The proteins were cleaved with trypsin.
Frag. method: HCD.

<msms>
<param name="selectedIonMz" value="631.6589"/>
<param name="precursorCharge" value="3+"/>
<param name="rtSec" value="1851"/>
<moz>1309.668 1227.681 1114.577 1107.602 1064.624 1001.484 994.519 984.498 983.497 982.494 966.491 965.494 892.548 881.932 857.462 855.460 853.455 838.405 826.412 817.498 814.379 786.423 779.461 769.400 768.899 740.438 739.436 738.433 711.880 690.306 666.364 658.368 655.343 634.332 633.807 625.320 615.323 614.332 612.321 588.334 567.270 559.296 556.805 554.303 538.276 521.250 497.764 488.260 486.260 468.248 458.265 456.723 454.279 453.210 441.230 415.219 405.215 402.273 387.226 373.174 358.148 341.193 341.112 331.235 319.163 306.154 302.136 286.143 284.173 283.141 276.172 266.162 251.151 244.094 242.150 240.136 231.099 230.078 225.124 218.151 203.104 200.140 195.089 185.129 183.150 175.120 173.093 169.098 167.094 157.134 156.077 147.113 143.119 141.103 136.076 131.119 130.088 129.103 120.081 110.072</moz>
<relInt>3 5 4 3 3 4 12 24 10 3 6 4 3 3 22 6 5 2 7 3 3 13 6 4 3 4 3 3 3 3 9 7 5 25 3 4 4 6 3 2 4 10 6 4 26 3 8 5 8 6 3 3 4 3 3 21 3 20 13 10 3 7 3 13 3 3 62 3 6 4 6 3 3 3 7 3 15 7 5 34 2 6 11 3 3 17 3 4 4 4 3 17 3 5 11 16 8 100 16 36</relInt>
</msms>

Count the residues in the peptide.
Residues: 17.

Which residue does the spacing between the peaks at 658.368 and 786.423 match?
The match is glutamine (Q): gap 128.055, residue mass 128.059.

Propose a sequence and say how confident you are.
LQDNLSDLHAQVAANQR, 0.99

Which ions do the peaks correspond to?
{"175.120": "y1", "488.260": "y4", "559.296": "y5", "658.368": "y6", "786.423": "y7", "857.462": "y8", "994.519": "y9", "497.764": "y9^2", "1107.602": "y10", "554.303": "y10^2", "1309.668": "y12", "655.343": "y12^2", "711.880": "y13^2", "768.899": "y14^2", "826.412": "y15^2", "242.150": "b2", "769.400": "y7-17", "881.932": "y16-17^2", "225.124": "b2-17", "453.210": "b4-18", "110.072": "H immonium"}

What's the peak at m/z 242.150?
The peak at m/z 242.150 is the ion b2, which here means the first 2 residues (LQ), charge 1+.

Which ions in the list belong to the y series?
y1, y4, y5, y6, y7, y8, y9, y10, y12, y13, y14 and y15.